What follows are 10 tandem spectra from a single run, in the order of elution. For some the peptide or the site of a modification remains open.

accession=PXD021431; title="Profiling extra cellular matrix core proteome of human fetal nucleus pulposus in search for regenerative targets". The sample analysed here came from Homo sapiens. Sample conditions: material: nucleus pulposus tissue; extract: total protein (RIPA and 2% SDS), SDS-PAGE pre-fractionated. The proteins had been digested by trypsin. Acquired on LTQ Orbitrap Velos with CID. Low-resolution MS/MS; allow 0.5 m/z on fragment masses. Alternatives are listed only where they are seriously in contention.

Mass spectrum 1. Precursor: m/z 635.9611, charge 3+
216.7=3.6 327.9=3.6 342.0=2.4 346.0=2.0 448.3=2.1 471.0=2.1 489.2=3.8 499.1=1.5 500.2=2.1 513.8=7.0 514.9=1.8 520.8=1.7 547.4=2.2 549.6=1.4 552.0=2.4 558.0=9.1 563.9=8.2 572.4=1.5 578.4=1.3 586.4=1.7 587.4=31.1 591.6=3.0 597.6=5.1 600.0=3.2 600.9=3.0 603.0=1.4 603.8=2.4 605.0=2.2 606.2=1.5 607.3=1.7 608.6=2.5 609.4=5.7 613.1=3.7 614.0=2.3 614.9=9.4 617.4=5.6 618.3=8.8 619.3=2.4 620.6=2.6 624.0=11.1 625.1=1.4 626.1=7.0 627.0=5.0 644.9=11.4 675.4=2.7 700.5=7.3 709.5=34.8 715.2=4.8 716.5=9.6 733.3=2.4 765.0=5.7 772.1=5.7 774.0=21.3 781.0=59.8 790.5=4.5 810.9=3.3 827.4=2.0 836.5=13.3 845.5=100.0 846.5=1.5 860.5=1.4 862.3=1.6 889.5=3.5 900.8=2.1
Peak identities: 448.3 y4+, 489.2 b4+, 547.4 y5+, 587.4 y10++, 618.3 b5+, 619.3 b5+ 13C, 644.9 y11++, 675.4 y6+, 709.5 y12++, 733.3 b6+, 781.0 y13++, 790.5 y7+, 836.5 y14-H2O++, 845.5 y14++, 889.5 y8+
Suggested sequence: DTEE[Methyl]EDFHVDQVTTVK
Confidence: 0.65
Close rivals: DTE[Methyl]EEDFHVDQVTTVK (0.20)
Same sequence; the site is what is uncertain.
Source protein: Alpha-1-antitrypsin (SERPINA1, P01009)

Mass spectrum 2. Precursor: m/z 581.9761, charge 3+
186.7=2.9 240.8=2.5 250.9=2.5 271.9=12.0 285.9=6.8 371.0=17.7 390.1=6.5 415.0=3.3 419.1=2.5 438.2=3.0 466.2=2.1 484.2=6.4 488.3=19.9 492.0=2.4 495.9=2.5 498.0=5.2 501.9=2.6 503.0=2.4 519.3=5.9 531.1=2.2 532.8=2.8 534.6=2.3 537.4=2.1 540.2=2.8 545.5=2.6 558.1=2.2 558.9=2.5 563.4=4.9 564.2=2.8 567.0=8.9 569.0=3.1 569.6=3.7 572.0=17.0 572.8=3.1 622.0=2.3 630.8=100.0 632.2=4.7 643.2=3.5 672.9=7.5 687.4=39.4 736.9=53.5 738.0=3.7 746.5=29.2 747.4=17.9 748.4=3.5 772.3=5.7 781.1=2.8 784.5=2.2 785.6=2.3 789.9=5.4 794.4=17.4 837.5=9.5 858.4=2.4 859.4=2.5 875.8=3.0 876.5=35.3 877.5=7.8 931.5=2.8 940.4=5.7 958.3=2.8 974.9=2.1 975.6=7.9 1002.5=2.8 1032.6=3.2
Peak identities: nothing assigned
Suggested sequence: not identified

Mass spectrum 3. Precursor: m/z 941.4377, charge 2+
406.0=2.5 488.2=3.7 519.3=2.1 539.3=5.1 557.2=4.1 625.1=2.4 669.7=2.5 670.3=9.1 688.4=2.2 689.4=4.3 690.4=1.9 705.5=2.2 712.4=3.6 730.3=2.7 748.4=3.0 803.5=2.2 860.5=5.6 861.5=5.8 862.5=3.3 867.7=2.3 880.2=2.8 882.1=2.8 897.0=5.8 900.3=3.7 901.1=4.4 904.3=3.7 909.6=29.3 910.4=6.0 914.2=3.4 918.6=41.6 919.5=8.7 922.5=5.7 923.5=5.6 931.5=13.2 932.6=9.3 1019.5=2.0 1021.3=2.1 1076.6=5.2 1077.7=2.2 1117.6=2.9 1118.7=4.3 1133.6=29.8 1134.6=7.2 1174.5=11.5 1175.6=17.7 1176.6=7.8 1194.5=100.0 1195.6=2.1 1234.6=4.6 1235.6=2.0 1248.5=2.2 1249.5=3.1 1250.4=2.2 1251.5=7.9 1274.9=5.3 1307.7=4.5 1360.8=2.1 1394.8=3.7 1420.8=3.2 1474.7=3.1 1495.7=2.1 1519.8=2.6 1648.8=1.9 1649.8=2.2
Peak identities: 488.2 b4+, 557.2 b5-H2O+, 670.3 b6-H2O+, 688.4 b6+, 748.4 y12++, 1194.5 y9+, 1195.6 y9+ 13C, 1307.7 y10+, 1394.8 y11+, 1420.8 b12+, 1495.7 y12+
Suggested sequence: [Carbamidomethyl]-ISETSLPPDMYEC[Propionamide]LR
Confidence: 0.35
Close rivals: n/a

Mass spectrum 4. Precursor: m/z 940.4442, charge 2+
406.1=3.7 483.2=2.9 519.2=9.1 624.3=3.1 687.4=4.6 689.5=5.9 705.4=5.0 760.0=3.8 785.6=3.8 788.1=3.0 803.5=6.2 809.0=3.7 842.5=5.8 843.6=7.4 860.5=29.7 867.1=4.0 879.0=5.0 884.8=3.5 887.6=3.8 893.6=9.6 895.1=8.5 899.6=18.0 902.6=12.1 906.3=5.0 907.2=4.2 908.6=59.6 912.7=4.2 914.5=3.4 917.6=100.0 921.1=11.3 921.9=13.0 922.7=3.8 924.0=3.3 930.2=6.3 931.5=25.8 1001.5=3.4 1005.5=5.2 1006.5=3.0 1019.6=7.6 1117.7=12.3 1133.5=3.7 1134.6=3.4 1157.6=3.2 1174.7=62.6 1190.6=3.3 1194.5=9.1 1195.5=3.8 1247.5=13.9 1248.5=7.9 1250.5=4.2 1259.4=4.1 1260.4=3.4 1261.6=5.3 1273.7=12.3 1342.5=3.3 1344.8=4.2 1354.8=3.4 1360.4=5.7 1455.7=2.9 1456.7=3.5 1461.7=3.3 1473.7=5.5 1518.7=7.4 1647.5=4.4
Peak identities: 406.1 y3+, 519.2 y4+, 687.4 b6-H2O+, 689.5 y6+, 705.4 b6+, 760.0 y14++, 785.6 y7-H2O+, 803.5 y7+, 842.5 y8-H2O+, 843.6 y8-NH3+, 860.5 y8+, 914.5 y9-NH3+, 1001.5 b9-H2O+, 1019.6 b9+, 1117.7 y10+, 1157.6 y11-NH3+, 1174.7 y11+, 1190.6 b11+, 1247.5 b12+, 1248.5 b12+ 13C, 1273.7 y12+, 1342.5 b13-H2O+, 1344.8 y13+, 1455.7 b14-H2O+, 1456.7 b14-NH3+, 1473.7 b14+, 1518.7 y14+
Suggested sequence: SC[Propionamide]VC[Propionamide]AVGWAGNGILC[Propionamide]GR at M+1
Confidence: 0.99
Close rivals: n/a
Elemental formula: C78H127N25O23S3
Theoretical neutral mass: 1877.8699 Da
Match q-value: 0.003
Source protein: Cartilage oligomeric matrix protein (COMP, P49747)
Residues whose order the peaks leave open: S1-V3, W8-A9, C15-R17

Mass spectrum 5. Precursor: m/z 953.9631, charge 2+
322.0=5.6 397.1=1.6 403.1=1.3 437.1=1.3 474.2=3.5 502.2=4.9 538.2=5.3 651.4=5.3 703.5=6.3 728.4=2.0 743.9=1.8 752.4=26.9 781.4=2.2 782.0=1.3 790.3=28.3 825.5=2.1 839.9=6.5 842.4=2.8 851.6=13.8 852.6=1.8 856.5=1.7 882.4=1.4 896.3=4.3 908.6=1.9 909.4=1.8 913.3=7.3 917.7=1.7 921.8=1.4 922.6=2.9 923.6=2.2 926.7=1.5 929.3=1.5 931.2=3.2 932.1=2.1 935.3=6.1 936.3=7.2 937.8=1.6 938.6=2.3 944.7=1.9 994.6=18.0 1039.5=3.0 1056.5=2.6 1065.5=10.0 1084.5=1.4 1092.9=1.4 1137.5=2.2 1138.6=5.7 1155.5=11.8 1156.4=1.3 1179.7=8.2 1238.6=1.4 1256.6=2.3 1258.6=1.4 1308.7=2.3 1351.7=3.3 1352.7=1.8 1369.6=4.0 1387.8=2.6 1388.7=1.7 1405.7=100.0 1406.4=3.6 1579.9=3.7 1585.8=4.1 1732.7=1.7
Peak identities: 474.2 a4+, 502.2 b4+, 538.2 y4+, 651.4 y5+, 703.5 y12++, 728.4 b6+, 752.4 y6+, 781.4 y13-H2O++, 790.3 y13++, 825.5 b7-NH3+, 839.9 y14++, 842.4 b7+, 851.6 y7+, 852.6 y7+ 13C, 896.3 b8-NH3+, 913.3 b8+, 994.6 y8+, 1039.5 b9-NH3+, 1056.5 b9+, 1065.5 y9+, 1137.5 b10-H2O+, 1138.6 b10-NH3+, 1155.5 b10+, 1156.4 b10+ 13C, 1179.7 y10+, 1238.6 b11-H2O+, 1256.6 b11+, 1308.7 y11+, 1351.7 b12-H2O+, 1369.6 b12+, 1387.8 y12-H2O+, 1405.7 y12+, 1579.9 y13+, 1585.8 b14+
Suggested sequence: IDVC[Propionamide]PENAE[Methyl]VTLTDFR
Confidence: 0.90
Close rivals: n/a
Elemental formula: C82H131N21O29S
Theoretical neutral mass: 1905.9142 Da
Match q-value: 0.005
Residues whose order the peaks leave open: I1-D2, T13-D14, F15-R16

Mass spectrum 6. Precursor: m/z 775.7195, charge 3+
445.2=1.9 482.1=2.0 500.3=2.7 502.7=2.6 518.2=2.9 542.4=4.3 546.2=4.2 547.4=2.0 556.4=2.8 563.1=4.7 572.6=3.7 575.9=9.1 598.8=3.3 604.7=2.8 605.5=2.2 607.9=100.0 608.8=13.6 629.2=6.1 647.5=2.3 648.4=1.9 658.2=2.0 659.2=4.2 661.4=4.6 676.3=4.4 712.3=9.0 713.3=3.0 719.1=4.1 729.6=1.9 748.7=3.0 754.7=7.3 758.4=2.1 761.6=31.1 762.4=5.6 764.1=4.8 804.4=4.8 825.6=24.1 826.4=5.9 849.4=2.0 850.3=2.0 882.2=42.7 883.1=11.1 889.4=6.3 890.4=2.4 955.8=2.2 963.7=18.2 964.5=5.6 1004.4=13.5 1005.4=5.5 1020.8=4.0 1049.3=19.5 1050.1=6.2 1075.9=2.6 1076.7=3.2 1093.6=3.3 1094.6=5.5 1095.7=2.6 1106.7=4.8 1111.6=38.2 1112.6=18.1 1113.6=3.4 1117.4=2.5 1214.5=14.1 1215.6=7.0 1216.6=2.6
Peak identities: 556.4 b10++, 563.1 b5+, 661.4 b12++, 676.3 b6+, 712.3 y11++, 719.1 b13++, 804.4 b7+, 1111.6 b10+, 1112.6 b10+ 13C
Suggested sequence: LDGNYLKPPIPLDLM[Oxidation]MC[Propionamide]FR at M+2
Confidence: 0.60
Close rivals: LDGNYLKPPIPLDLMM[Oxidation]C[Propionamide]FR at M+2 (0.25)
Same sequence; the site is what is uncertain.
Source protein: Prolargin (PRELP, P51888)

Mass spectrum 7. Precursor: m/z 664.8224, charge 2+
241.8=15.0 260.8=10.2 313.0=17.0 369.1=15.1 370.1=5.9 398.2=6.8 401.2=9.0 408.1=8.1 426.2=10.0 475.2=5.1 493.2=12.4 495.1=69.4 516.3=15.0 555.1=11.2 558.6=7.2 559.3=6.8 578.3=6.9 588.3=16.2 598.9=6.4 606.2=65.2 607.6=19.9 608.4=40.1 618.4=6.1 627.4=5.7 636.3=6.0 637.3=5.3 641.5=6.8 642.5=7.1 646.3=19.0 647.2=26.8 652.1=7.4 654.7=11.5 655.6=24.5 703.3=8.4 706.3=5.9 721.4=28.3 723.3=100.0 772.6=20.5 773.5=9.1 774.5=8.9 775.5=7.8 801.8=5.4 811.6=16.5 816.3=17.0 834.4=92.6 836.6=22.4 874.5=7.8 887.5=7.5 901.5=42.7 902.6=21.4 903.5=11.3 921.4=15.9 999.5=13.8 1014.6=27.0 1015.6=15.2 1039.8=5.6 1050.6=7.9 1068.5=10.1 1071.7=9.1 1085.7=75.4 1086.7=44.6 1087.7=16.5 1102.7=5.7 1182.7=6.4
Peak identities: 408.1 y3+, 475.2 b4-H2O+, 493.2 b4+, 495.1 y4+, 578.3 a5+, 588.3 b5-H2O+, 606.2 b5+, 608.4 y5+, 703.3 b6-H2O+, 706.3 y6-NH3+, 721.4 b6+, 723.3 y6+, 816.3 b7-H2O+, 834.4 b7+, 921.4 b8+, 999.5 y8+, 1050.6 b9-H2O+, 1068.5 b9+, 1182.7 b10+
Suggested sequence: SLEYLDLSFNQ
Confidence: 0.99
Close rivals: n/a
Elemental formula: C60H89N13O21
Theoretical neutral mass: 1327.6296 Da
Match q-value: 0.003
Source protein: Lumican (LUM, P51884)
Specificity: one end was not made by the enzyme
Residues whose order the peaks leave open: S1-E3

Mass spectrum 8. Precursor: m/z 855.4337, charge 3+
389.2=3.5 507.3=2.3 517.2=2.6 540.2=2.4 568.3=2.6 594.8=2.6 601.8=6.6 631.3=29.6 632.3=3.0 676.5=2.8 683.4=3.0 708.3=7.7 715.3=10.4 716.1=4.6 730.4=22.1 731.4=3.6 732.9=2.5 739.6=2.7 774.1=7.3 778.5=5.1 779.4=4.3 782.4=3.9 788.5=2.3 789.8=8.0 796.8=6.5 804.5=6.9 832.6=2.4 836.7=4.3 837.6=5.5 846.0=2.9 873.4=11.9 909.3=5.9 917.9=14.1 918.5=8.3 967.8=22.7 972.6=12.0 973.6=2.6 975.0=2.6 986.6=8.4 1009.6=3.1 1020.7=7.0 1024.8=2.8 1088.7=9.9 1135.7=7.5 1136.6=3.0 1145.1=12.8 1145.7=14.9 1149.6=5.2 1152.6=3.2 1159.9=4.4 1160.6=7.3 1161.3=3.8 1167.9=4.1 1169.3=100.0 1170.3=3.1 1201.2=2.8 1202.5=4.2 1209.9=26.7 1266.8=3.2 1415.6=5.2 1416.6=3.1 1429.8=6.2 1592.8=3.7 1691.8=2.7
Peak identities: nothing assigned
Suggested sequence: unknown

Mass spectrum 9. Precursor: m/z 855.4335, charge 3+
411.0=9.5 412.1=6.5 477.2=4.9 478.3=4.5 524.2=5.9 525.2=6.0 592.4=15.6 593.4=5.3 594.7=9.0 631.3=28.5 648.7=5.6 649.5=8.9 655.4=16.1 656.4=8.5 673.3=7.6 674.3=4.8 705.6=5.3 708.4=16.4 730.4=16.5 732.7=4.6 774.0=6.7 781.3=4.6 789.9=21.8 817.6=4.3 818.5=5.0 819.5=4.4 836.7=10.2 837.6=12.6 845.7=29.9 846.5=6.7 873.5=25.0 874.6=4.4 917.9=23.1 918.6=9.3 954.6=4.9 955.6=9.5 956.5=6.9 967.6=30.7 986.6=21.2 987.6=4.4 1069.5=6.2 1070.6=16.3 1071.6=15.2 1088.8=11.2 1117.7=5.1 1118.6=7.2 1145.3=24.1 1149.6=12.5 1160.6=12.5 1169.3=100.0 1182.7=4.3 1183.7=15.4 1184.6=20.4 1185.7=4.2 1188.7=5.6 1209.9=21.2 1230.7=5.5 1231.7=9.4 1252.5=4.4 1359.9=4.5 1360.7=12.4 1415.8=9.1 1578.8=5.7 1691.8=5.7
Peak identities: 525.2 b5+, 631.3 y5+, 708.4 b12++, 730.4 y6+, 789.9 b13++, 837.6 b14-H2O++, 873.5 y7+, 874.6 y7+ 13C, 917.9 b15++, 954.6 y15-H2O++, 967.6 b16++, 986.6 y8+, 987.6 y8+ 13C, 1088.8 b18++, 1145.3 b19++, 1149.6 y9+, 1169.3 y19++, 1209.9 b20++, 1252.5 b11+, 1578.8 b13+, 1691.8 b14+
Suggested sequence: NIPTVNE[Methyl]NLENYYLE[Methyl]VNQLEK
Confidence: 0.20
Close rivals: NIPTVNENLE[Methyl]NYYLE[Methyl]VNQLEK (0.20)
Same sequence; the site is what is uncertain.

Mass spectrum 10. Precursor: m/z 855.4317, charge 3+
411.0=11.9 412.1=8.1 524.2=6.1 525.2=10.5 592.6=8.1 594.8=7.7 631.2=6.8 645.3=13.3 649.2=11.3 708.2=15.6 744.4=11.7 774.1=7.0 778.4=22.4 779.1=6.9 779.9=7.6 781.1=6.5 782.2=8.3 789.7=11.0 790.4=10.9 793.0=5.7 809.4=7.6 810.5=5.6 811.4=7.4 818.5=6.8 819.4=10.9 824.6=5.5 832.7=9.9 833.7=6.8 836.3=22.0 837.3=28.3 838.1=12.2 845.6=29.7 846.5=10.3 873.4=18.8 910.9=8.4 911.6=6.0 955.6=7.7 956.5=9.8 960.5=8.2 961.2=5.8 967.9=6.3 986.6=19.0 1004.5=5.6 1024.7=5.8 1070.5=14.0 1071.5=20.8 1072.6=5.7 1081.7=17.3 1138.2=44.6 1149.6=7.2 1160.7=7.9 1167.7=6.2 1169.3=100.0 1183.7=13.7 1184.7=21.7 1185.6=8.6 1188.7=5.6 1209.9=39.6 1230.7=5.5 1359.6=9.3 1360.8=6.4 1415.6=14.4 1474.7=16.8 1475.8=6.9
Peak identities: 525.2 b5+, 645.3 y5+, 708.2 b12++, 744.4 y6+, 778.4 y12++, 789.7 b13++, 837.3 b14-H2O++, 873.4 y7+, 910.9 b15++, 960.5 b16++, 986.6 y8+, 1070.5 y17++, 1081.7 b18++, 1138.2 b19++, 1149.6 y9+, 1169.3 y19++, 1209.9 b20++, 1415.6 b12+
Suggested sequence: NIPTVNE[Methyl]NLENYYLEVNQLE[Methyl]K
Confidence: 0.70
Close rivals: NIPTVNENLE[Methyl]NYYLEVNQLE[Methyl]K (0.05)
Same sequence; the site is what is uncertain.